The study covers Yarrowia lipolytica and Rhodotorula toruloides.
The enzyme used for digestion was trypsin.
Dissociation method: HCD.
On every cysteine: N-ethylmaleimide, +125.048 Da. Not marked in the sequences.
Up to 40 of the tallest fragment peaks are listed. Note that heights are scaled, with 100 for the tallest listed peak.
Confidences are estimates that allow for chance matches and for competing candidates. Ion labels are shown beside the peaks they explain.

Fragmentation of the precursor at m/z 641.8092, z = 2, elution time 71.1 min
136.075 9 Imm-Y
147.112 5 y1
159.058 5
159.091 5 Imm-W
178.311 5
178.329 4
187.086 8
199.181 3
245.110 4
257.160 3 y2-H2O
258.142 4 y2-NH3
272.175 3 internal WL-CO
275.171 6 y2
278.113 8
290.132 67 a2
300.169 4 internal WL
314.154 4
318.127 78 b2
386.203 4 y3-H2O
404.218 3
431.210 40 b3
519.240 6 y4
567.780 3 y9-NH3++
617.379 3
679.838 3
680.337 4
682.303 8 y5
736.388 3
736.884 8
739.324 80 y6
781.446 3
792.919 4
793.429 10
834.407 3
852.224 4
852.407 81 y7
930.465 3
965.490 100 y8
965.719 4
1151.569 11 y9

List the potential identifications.
MWLLGYDEQK
Match probability: 99%

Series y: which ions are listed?
y1, y2, y4, y5, y6, y7, y8 and y9.